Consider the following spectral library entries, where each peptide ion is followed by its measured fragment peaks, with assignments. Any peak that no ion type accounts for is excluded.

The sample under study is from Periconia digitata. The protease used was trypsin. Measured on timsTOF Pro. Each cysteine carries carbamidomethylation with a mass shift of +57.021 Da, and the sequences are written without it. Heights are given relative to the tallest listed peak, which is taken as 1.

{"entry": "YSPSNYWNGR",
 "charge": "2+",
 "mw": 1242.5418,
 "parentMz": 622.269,
 "ms2": [[346.180,0.01,"y3"],[695.323,0.08,"y5"],[712.291,0.01,"b6"],[809.361,0.13,"y6"],[896.397,0.15,"y7"],[993.449,1.00,"y8"],[1080.480,0.09,"y9"]]}
Chance of being right: 99%

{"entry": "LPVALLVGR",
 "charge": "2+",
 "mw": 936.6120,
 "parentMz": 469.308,
 "ms2": [[268.164,0.03,"int(PVA)"],[298.212,0.01,"int(ALL)"],[331.207,0.04,"y3"],[353.252,0.02,"a4"],[381.241,0.02,"b4"],[397.278,0.02,"int(VALL)"],[444.288,0.12,"y4"],[494.335,0.03,"b5"],[557.370,0.34,"y5"],[628.408,1.00,"y6"],[727.477,0.71,"y7"],[824.531,0.67,"y8"],[937.615,0.11,"precursor"]]}
Chance of being right: 99%

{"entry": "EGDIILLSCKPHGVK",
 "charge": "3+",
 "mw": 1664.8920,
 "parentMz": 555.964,
 "ms2": [[340.256,0.08,"int(IIL)"],[387.186,0.13,"a4"],[415.179,0.10,"b4"],[427.289,0.07,"int(ILLS)"],[513.280,0.46,"y9++"],[537.308,0.22,"y5"],[549.958,0.12,"precursor-H2O+++"],[641.345,0.09,"b6"],[665.417,0.08,"y6"],[710.863,0.15,"b13++"],[825.438,0.20,"y7"],[894.456,0.06,"y8-H2O"],[912.451,0.91,"y8"],[1025.541,0.22,"y9"],[1138.631,1.00,"y10"],[1251.721,0.62,"y11"],[1364.780,0.42,"y12"],[1479.806,0.12,"y13"]]}
Chance of being right: 99%

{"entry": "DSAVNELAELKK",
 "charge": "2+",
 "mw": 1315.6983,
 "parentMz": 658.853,
 "ms2": [[256.096,0.03,"b3-H2O"],[274.103,0.03,"b3"],[472.771,0.01,"y8++"],[522.303,0.03,"y9++"],[588.374,0.03,"y5"],[601.337,0.02,"y11++"],[616.246,0.03,"b6"],[701.443,0.05,"y6"],[712.311,0.02,"b7-NH3"],[800.371,0.02,"b8"],[830.488,0.09,"y7"],[944.530,0.22,"y8"],[1043.608,0.10,"y9"],[1114.636,0.11,"y10"],[1316.695,1.00,"precursor"]]}
Chance of being right: 99%